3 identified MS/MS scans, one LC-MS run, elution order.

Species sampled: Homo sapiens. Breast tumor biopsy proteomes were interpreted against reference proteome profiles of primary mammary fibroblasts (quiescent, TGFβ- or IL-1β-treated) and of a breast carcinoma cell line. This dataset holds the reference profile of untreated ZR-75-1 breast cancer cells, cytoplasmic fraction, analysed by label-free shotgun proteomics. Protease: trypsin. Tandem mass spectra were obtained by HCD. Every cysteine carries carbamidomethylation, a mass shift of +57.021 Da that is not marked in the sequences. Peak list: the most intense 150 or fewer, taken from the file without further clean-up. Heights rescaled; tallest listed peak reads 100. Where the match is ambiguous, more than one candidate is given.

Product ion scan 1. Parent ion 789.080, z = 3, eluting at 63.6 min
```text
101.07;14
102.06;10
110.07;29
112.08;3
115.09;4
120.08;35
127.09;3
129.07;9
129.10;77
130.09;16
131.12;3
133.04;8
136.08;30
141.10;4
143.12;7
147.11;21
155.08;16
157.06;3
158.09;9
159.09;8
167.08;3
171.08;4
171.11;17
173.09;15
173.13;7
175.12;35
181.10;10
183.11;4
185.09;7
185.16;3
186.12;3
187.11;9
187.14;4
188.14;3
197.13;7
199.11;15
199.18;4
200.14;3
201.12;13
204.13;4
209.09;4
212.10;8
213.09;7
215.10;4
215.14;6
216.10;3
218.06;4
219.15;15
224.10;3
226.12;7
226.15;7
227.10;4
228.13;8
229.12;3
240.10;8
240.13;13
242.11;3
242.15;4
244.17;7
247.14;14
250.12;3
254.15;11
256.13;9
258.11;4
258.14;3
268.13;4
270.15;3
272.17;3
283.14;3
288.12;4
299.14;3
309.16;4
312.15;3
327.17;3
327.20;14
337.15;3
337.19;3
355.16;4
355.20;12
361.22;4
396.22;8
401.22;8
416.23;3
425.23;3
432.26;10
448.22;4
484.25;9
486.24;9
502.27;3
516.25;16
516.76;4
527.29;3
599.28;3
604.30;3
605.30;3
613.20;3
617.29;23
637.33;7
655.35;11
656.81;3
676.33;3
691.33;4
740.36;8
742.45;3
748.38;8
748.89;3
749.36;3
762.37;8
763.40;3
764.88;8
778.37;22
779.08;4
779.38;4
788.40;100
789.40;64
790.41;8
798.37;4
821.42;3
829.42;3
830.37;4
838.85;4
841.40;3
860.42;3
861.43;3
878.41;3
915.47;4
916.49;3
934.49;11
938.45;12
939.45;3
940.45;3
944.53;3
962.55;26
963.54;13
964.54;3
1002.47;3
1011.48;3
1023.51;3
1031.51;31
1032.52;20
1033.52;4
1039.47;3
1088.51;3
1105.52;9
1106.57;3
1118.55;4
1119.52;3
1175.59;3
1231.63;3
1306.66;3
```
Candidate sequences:
1. EQLRQPPLPTSSPGVSSGDSVAR	strong, 90%
Monoisotopic mass: 2364.2034 Da
Observed mass: 2364.218 Da
Peaks accounted for: [(175.12, "y1"), (1031.51, "y11"), (962.55, "b8"), (778.37, "y8"), (1032.52, "y11 M+1"), (101.07, "Q immonium"), (655.35, "b5"), (102.06, "a1"), (432.26, "y4"), (158.09, "y1-NH3"), (240.10, "b2-H2O"), (637.33, "b5-H2O"), (258.11, "b2"), (1033.52, "y11 M+2"), (691.33, "y7"), (1118.55, "y12"), (416.23, "b7-H2O++"), (860.42, "y9-NH3"), (527.29, "b4"), (604.30, "y6"), (944.53, "b8-H2O"), (425.23, "b7++"), (861.43, "y9-NH3 M+1"), (1002.47, "b20-NH3++"), (829.42, "b16-NH3++")]

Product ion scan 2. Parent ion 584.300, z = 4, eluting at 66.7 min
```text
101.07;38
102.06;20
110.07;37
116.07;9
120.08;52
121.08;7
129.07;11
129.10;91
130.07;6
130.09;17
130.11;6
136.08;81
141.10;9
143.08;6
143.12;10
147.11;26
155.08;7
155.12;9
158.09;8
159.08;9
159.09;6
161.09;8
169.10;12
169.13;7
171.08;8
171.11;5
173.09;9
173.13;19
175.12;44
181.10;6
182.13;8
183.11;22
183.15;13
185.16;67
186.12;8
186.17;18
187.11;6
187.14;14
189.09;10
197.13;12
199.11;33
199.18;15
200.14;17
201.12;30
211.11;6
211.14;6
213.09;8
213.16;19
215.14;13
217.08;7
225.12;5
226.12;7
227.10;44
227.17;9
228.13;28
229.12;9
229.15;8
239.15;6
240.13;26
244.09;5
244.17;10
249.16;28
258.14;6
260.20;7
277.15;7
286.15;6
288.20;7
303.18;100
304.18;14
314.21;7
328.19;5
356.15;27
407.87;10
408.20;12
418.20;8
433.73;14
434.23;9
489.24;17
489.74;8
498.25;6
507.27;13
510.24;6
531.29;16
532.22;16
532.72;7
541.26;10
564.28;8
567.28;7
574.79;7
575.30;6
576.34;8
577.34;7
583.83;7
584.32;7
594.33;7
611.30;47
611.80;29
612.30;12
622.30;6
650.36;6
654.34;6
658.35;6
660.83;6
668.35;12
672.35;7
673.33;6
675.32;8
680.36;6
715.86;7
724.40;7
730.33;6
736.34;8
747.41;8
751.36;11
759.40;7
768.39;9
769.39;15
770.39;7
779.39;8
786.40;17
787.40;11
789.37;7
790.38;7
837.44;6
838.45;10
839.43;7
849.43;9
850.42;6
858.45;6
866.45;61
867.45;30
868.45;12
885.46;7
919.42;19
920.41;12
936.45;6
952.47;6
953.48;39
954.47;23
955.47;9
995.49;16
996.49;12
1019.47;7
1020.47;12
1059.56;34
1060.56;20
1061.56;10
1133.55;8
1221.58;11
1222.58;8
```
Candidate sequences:
1. EKTAELNVQVPEEPTHLDQR as its M+1 isotope	strong, 90%
Monoisotopic mass: 2332.1659 Da
Observed mass: 2333.171 Da (M+1 peak)
Peaks accounted for: [(303.18, "y2"), (866.45, "y7"), (611.30, "y10++"), (175.12, "y1"), (101.07, "Q immonium"), (110.07, "H immonium"), (867.45, "y7 M+1"), (611.80, "y10++ M+1"), (356.15, "PEE internal"), (240.13, "b2-H2O"), (102.06, "a1"), (786.40, "b7"), (489.24, "y8-H2O++"), (531.29, "y4"), (995.49, "y8"), (769.39, "y6"), (433.73, "y7++"), (304.18, "y2 M+1"), (507.27, "b9++"), (868.45, "y7 M+2"), (996.49, "y8 M+1"), (668.35, "y5"), (612.30, "y10++ M+2"), (408.20, "y10+++ M+1"), (1221.58, "y10"), (787.40, "b7 M+1"), (541.26, "b5-H2O"), (407.87, "y10+++"), (768.39, "b7-H2O"), (434.23, "y7++ M+1"), (849.43, "y7-NH3"), (564.28, "PTHLD internal"), (158.09, "y1-NH3"), (1222.58, "y10 M+1"), (418.20, "y3"), (489.74, "y8-H2O++ M+1"), (715.86, "y12-H2O++"), (885.46, "b8"), (672.35, "b6"), (952.47, "y16++"), (654.34, "b6-H2O"), (286.15, "y2-NH3"), (258.14, "b2"), (498.25, "y8++"), (660.83, "y11++")]

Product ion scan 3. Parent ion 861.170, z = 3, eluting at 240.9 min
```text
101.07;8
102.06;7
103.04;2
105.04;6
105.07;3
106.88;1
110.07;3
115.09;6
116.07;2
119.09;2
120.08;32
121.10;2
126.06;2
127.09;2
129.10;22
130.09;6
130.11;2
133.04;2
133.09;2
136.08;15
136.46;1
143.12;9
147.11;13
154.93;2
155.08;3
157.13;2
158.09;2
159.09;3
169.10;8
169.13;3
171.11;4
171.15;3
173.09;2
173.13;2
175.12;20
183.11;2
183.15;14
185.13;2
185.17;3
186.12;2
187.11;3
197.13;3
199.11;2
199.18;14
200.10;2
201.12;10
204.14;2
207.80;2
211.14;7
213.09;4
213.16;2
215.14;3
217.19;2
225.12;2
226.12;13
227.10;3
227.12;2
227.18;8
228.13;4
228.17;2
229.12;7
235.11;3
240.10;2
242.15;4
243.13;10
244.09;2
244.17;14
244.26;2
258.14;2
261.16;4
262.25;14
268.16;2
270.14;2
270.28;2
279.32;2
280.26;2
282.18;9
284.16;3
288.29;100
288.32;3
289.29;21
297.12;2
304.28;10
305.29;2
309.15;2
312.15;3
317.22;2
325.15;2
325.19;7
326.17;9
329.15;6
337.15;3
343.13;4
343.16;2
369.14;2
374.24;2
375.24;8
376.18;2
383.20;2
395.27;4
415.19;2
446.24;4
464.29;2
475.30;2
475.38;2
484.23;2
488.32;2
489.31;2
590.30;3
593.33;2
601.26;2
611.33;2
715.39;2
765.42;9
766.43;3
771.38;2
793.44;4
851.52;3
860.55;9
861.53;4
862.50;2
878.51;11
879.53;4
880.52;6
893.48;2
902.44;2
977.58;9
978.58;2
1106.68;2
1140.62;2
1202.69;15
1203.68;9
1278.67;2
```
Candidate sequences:
1. LIPALLESLSVLEPQVLNYLSLR as its M+1 isotope	strong, 90%
Monoisotopic mass: 2579.4938 Da
Observed mass: 2580.488 Da (M+1 peak)
Peaks accounted for: [(175.12, "y1"), (1202.69, "y10"), (136.08, "Y immonium"), (199.18, "a2"), (878.51, "y7"), (1203.68, "y10 M+1"), (765.42, "y6"), (977.58, "y8"), (101.07, "Q immonium"), (375.24, "y3"), (227.18, "b2"), (102.06, "E immonium"), (395.27, "b4"), (766.43, "y6 M+1"), (978.58, "y8 M+1"), (488.32, "y4"), (593.33, "y10-NH3++"), (158.09, "y1-NH3")]